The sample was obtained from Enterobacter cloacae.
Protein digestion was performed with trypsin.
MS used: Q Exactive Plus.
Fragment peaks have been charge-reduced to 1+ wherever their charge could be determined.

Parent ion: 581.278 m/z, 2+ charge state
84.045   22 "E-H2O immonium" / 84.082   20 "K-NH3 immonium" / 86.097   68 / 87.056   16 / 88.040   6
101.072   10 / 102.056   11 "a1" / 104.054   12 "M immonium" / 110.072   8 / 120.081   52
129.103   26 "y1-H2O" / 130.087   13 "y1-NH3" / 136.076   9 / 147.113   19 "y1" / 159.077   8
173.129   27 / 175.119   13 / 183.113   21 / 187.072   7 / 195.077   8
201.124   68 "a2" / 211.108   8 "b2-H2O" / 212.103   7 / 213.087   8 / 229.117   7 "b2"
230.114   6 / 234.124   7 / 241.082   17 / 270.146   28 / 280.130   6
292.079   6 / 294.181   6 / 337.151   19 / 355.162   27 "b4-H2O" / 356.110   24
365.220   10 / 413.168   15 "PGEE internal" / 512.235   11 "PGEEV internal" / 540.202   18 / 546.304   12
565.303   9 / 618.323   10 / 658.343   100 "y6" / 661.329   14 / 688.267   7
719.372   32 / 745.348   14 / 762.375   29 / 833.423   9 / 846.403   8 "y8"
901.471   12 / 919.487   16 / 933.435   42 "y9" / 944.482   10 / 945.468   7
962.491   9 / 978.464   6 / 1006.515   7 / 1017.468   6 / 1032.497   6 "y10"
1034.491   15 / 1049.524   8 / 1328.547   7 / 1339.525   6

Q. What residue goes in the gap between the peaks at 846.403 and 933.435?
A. Observed difference: 87.032. Matching residue: serine (S). Residue mass: 87.032.

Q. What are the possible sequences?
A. EVSGMPGEEVK
Certainty: very high

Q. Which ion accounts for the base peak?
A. Peak at m/z 658.343, assigned y6: the last 6 residues (PGEEVK), charge 1+.

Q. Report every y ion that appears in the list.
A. y1, y6, y8, y9 and y10.

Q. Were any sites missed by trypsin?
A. It has none.